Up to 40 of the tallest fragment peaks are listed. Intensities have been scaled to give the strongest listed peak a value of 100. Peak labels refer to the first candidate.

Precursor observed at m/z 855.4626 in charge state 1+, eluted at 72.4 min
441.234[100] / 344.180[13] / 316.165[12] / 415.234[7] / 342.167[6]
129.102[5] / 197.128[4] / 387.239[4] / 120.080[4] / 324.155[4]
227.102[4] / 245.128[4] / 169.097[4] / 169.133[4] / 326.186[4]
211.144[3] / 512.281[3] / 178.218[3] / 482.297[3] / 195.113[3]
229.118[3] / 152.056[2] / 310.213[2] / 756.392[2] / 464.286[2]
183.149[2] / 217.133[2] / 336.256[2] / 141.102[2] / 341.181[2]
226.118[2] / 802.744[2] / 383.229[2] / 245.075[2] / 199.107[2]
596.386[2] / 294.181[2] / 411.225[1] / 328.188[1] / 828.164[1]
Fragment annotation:
344.180,y3+
441.234,y4+
756.392,y7+
197.128,b2+
415.234,b4+
512.281,b5+
229.118,y2-H2O+
169.133,a2+
387.239,a4+
141.102,AP-CO internal
169.097,AP internal
195.113,PP internal
199.107,PE-CO internal
217.133,PF-CO internal
227.102,PE internal
245.128,PF internal
316.165,PFA internal
324.155,PPE internal
120.080,immonium F
Proposed sequence: VPFAPPEV
Probability correct: 0.98
Calculated mass: 854.4538 Da
Precursor mass error: +1.8 ppm
Intensity explained: 78%
Organism: Homo sapiens
Order not fixed by the main ion series: F3-A4, P6-V8

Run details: The sample was taken from Homo sapiens. Keep in mind that nobody digested this sample with a protease before measuring it. Instrument and fragmentation method: Orbitrap Fusion Lumos, HCD.